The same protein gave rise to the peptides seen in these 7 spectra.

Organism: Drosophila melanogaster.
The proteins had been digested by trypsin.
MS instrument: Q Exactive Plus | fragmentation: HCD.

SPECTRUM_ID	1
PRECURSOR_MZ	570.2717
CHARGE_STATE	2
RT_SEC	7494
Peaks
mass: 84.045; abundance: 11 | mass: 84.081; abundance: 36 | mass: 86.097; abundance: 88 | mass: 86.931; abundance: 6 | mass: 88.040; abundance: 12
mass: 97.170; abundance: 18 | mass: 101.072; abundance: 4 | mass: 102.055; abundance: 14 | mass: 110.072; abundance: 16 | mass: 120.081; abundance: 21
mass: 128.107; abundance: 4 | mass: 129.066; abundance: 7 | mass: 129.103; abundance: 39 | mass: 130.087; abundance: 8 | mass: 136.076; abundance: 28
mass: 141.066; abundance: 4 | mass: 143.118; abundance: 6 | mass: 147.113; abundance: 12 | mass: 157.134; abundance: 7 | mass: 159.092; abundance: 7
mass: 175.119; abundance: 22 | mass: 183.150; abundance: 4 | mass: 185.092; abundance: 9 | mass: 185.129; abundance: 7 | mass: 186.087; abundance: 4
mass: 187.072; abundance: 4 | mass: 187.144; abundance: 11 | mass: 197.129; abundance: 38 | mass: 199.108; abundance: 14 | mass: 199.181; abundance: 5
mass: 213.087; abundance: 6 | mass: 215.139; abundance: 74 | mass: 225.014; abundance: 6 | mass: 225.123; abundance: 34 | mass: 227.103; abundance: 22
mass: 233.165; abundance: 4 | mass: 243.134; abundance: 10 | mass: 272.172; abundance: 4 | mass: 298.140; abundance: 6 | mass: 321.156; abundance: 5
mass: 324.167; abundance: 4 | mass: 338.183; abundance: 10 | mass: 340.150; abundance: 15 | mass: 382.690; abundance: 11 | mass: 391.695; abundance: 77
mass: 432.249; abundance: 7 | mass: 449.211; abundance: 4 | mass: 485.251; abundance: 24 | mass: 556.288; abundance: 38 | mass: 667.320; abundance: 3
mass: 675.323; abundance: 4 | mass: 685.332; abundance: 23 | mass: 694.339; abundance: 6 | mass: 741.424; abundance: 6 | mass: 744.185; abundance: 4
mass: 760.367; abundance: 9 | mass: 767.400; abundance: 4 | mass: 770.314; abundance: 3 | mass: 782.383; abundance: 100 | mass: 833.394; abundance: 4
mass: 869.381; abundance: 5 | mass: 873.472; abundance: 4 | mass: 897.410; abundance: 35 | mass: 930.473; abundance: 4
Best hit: EIDPEAFYR (firm, 99%)
Interpreted peaks:
175.119: y1
338.183: y2
485.251: y3
556.288: y4
685.332: y5
782.383: y6
391.695: y6 2+
897.410: y7
449.211: y7 2+
243.134: b2
321.156: y2-NH3
667.320: y5-H2O
382.690: y6-H2O 2+
225.123: b2-H2O
340.150: b3-H2O
102.055: a1
215.139: a2
185.092: int. DP-CO
199.108: int. PE-CO
213.087: int. DP
227.103: int. PE
298.140: int. PEA
84.045: E-H2O immonium
86.097: L/I immonium
88.040: D immonium
120.081: F immonium
136.076: Y immonium

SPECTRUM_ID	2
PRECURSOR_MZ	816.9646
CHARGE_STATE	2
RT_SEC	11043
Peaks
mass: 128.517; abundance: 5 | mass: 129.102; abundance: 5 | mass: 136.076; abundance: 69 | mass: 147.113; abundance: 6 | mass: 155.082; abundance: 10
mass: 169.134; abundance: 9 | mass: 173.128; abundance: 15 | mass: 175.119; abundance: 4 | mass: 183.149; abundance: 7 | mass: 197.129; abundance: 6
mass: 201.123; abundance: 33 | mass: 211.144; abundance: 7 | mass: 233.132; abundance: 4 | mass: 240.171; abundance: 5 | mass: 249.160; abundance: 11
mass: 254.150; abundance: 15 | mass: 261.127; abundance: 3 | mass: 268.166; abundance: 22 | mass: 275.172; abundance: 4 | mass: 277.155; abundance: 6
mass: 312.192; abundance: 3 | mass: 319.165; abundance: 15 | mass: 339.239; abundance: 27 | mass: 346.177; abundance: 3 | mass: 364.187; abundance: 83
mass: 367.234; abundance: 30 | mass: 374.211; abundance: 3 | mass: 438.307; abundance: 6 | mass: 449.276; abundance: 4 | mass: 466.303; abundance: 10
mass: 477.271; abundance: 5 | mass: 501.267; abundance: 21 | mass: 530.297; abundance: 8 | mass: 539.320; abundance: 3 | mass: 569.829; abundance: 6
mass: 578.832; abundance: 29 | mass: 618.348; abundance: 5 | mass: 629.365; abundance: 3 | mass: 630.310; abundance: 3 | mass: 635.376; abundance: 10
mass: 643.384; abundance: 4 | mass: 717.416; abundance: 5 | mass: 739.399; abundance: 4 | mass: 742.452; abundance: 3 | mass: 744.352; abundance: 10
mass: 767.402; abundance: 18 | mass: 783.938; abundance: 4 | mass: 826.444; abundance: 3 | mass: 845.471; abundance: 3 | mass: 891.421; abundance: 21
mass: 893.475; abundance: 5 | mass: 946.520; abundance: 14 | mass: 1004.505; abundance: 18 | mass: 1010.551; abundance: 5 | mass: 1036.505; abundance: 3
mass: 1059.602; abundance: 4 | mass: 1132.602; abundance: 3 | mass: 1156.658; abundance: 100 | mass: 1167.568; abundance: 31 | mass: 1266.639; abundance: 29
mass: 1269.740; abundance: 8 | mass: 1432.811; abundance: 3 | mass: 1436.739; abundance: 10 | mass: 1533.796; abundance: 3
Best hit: SLYLPLTQVEATAVK (firm, 99%)
Interpreted peaks:
147.113: y1
618.348: y6
717.416: y7
845.471: y8
946.520: y9
1059.602: y10
1156.658: y11
578.832: y11 2+
1269.740: y12
635.376: y12 2+
1432.811: y13
201.123: b2
364.187: b3
477.271: b4
129.102: y1-H2O
569.829: y11-H2O 2+
346.177: b3-H2O
173.128: a2
449.276: a4
183.149: int. LP-CO
211.144: int. LP
249.160: int. LY-CO
277.155: int. LY
312.192: int. PLT
374.211: int. YLP
539.320: int. PLTQV
136.076: Y immonium
Looks chimeric with: VPGIVYLFNEPEGAK/2 at m/z 816.94, with b2 197.129, b3 254.150, y3 275.172, b4 367.234, b5 466.303, y5 501.267, b6 629.365, y6 630.310, b7 742.452, y7 744.352, y8 891.421, y9 1004.505, b10 1132.602, y10 1167.568, y11 1266.639, y13 1436.739, y14 1533.796

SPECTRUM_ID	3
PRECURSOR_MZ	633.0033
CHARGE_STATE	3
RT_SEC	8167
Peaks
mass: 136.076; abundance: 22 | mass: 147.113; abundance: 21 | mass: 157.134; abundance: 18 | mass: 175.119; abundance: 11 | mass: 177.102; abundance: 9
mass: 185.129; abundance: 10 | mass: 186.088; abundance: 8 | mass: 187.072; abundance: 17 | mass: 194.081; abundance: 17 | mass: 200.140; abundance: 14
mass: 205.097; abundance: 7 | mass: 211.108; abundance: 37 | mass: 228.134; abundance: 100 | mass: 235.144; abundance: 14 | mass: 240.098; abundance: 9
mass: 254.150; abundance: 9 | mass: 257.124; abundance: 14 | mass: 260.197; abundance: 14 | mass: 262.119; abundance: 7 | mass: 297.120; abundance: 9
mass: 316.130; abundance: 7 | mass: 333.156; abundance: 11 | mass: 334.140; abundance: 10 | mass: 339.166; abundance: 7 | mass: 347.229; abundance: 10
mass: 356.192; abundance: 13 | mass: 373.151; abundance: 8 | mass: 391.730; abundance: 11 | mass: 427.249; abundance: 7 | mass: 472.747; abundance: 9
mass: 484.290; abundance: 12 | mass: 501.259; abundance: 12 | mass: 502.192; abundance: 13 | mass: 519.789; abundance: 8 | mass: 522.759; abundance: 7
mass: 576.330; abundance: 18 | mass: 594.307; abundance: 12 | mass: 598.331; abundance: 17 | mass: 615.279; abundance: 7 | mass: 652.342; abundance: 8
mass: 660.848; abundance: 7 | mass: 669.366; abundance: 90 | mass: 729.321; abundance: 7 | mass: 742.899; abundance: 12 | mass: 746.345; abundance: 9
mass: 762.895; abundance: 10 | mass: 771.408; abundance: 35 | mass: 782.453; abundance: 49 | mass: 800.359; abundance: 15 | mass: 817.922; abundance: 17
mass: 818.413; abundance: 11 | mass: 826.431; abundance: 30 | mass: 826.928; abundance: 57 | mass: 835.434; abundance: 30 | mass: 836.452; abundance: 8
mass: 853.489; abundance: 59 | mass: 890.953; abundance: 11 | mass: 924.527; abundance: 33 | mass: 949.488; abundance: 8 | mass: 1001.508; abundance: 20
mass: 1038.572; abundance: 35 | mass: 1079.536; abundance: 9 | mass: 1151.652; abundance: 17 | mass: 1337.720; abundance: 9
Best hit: VQQGFGELNAAIANHSIK (firm, 99%)
Interpreted peaks:
147.113: y1
260.197: y2
347.229: y3
484.290: y4
598.331: y5
669.366: y6
782.453: y7
391.730: y7 2+
853.489: y8
427.249: y8 2+
924.527: y9
1038.572: y10
519.789: y10 2+
1151.652: y11
576.330: y11 2+
1337.720: y13
742.899: y14 2+
771.408: y15 2+
835.434: y16 2+
228.134: b2
356.192: b3
746.345: b7
652.342: y6-NH3
660.848: y13-NH3 2+
762.895: y15-NH3 2+
826.431: y16-H2O 2+
826.928: y16-NH3 2+
890.953: y17-NH3 2+
211.108: b2-NH3
339.166: b3-NH3
729.321: b7-NH3
200.140: a2
157.134: int. AI-CO
177.102: int. GF-CO
185.129: int. AI
186.088: int. QG
187.072: int. GE
205.097: int. GF
257.124: int. QQ
262.119: int. GFG
316.130: int. FGE-H2O
333.156: int. QGF
334.140: int. FGE

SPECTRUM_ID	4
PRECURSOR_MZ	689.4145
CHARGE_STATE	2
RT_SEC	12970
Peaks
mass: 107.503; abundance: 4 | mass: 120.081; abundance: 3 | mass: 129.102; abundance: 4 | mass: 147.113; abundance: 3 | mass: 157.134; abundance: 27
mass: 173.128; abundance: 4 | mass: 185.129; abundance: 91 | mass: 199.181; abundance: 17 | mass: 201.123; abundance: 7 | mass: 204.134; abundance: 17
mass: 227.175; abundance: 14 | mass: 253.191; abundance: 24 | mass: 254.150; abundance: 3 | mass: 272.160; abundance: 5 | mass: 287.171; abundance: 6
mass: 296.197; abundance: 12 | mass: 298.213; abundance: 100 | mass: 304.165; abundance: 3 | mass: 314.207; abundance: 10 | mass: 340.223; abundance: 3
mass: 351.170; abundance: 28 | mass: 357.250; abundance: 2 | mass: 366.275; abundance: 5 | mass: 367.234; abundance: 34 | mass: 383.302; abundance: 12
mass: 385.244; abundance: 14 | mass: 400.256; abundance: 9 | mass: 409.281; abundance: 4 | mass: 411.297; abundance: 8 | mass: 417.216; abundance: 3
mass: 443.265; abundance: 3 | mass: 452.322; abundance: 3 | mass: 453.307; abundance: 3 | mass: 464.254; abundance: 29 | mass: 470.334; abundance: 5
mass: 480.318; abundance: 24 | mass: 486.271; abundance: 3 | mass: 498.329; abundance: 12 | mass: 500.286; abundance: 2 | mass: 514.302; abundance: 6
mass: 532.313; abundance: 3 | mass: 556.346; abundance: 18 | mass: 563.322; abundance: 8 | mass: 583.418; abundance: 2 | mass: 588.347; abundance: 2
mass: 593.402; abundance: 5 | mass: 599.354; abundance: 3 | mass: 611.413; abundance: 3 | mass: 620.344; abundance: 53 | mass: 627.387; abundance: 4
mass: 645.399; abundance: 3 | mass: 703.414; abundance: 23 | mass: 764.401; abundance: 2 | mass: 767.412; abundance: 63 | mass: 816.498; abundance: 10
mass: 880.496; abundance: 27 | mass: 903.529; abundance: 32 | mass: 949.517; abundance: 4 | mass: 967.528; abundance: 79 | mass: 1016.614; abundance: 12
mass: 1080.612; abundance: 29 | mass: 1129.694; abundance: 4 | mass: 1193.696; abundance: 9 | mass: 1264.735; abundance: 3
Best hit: LALLSLFGVLM[Oxidation]GK (firm, 99%)
Interpreted peaks:
147.113: y1
204.134: y2
351.170: y3
464.254: y4
563.322: y5
620.344: y6
767.412: y7
880.496: y8
967.528: y9
1080.612: y10
1193.696: y11
1264.735: y12
185.129: b2
298.213: b3
411.297: b4
498.329: b5
611.413: b6
129.102: y1-H2O
287.171: y3-CH4SO
400.256: y4-CH4SO
556.346: y6-CH4SO
703.414: y7-CH4SO
816.498: y8-CH4SO
903.529: y9-CH4SO
949.517: y9-H2O
1016.614: y10-CH4SO
1129.694: y11-CH4SO
588.347: y11-H2O 2+
480.318: b5-H2O
593.402: b6-H2O
157.134: a2
383.302: a4
470.334: a5
583.418: a6
173.128: int. LS-CO
199.181: int. LL-CO
201.123: int. LS
227.175: int. LL
296.197: int. LLS-H2O
304.165: int. FGV
314.207: int. LLS
385.244: int. ALLS
417.216: int. GVLM[Oxidation]
120.081: F immonium

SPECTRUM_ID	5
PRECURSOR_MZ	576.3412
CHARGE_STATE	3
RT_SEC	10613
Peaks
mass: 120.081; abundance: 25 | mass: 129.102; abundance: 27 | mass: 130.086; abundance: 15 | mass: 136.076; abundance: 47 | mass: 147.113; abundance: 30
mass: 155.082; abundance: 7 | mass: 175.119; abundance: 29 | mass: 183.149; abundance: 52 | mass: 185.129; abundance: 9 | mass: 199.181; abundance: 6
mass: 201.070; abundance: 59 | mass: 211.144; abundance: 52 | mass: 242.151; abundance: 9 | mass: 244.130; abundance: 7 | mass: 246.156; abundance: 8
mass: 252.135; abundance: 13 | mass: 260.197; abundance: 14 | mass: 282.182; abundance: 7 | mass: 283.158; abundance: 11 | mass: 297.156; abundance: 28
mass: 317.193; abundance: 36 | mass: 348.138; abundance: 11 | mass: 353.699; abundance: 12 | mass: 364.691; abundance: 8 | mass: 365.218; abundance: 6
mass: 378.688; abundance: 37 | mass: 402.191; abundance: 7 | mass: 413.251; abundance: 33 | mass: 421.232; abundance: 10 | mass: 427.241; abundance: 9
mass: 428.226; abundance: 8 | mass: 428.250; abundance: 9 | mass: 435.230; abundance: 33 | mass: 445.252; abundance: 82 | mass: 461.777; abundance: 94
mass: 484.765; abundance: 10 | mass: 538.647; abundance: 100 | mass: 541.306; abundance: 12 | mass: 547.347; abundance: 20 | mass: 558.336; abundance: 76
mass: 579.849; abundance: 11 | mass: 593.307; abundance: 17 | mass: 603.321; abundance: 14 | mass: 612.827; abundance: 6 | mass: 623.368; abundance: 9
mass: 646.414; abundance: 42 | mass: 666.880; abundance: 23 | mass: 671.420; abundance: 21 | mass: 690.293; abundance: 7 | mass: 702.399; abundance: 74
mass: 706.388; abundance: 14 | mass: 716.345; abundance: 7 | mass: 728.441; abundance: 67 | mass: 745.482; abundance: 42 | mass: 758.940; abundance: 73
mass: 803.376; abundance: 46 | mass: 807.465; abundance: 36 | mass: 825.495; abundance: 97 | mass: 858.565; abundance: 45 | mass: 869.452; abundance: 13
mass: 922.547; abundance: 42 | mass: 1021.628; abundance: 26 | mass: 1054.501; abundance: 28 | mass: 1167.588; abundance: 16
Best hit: LPLASSHYLVVSSLIK (firm, 99%)
Interpreted peaks:
147.113: y1
260.197: y2
547.347: y5
646.414: y6
745.482: y7
858.565: y8
1021.628: y9
579.849: y10 2+
623.368: y11 2+
666.880: y12 2+
702.399: y13 2+
758.940: y14 2+
807.465: y15 2+
538.647: y15 3+
211.144: b2
706.388: b7
353.699: b7 2+
869.452: b8
435.230: b8 2+
541.306: b10 2+
129.102: y1-H2O
130.086: y1-NH3
183.149: a2
185.129: int. LA
282.182: int. PLA
593.307: int. PLASSH
136.076: Y immonium

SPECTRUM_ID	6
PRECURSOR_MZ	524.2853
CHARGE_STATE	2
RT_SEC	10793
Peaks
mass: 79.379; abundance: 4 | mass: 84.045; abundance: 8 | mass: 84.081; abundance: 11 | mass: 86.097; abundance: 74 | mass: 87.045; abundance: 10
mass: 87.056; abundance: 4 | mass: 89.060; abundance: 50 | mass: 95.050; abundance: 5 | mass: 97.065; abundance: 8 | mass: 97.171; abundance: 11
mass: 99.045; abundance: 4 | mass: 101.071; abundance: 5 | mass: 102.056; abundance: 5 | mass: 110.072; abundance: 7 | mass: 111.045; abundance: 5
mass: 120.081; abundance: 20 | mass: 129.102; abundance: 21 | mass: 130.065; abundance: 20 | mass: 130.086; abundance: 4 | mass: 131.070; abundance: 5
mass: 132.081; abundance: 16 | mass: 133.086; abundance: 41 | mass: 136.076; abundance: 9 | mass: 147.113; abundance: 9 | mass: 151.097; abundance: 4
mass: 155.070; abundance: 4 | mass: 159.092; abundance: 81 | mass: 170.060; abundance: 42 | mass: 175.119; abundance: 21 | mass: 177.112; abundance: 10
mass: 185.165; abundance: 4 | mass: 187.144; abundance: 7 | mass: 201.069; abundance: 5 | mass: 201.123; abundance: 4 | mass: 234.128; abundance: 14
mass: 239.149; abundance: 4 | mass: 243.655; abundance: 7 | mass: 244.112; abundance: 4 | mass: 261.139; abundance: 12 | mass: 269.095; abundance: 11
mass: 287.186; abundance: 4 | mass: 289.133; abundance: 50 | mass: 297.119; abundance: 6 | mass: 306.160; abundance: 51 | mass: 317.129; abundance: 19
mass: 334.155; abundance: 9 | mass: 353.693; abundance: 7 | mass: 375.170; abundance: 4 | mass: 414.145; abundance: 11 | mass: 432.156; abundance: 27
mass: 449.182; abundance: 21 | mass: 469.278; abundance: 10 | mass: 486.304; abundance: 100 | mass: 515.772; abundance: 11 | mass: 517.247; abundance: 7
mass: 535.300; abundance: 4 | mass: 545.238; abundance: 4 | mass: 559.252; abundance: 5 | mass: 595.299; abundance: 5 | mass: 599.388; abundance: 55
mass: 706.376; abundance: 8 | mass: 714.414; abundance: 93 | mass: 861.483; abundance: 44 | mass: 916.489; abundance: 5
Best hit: WFDIPLTR (firm, 99%)
Interpreted peaks:
175.119: y1
486.304: y4
243.655: y4 2+
599.388: y5
714.414: y6
861.483: y7
334.155: b2
449.182: b3
469.278: y4-NH3
306.160: a2
515.772: precursor-NH3 2+
86.097: L/I immonium
120.081: F immonium
159.092: W immonium

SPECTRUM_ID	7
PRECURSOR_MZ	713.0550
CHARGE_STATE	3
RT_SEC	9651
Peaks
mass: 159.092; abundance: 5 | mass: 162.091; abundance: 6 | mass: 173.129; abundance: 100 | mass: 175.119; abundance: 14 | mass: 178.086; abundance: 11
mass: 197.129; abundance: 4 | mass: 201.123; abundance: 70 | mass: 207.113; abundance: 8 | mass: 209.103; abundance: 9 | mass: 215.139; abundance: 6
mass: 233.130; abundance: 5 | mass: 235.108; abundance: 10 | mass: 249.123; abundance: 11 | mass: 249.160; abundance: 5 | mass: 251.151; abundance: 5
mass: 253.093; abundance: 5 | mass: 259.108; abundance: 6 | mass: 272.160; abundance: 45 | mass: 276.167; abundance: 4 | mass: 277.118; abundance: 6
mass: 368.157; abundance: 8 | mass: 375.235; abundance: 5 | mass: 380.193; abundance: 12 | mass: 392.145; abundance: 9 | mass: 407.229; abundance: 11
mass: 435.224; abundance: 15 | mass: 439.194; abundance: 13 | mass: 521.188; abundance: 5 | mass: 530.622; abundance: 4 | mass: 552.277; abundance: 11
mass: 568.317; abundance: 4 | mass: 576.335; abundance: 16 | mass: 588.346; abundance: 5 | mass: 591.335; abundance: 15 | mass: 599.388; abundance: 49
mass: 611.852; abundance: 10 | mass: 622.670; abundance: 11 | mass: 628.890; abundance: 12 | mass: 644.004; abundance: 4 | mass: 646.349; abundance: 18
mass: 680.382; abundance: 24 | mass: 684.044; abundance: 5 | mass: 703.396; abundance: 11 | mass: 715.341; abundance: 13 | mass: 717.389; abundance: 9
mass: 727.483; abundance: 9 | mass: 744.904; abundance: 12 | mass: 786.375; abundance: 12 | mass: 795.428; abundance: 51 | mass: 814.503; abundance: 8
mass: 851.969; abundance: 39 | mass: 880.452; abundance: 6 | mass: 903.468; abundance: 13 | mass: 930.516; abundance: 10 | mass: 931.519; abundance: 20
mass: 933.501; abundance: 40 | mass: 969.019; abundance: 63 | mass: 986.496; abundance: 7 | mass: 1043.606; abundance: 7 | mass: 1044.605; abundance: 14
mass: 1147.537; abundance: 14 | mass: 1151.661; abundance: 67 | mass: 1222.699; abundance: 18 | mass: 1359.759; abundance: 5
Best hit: SLAYITEHAPC[Nethylmaleimide]VKPTLLR (firm, 99%)
Interpreted peaks:
175.119: y1
599.388: y5
727.483: y6
1151.661: y9
576.335: y9 2+
1222.699: y10
611.852: y10 2+
1359.759: y11
680.382: y11 2+
744.904: y12 2+
795.428: y13 2+
851.969: y14 2+
933.501: y15 2+
622.670: y15 3+
969.019: y16 2+
646.349: y16 3+
684.044: y17 3+
201.123: b2
272.160: b3
435.224: b4
986.496: b9
173.129: a2
407.229: a4
197.129: int. IT-H2O
207.113: int. AY-CO
209.103: int. HA
215.139: int. IT
235.108: int. AY
368.157: int. TEH
439.194: int. TEHA

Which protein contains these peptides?
Protein purity of essence (poe, Q9VLT5).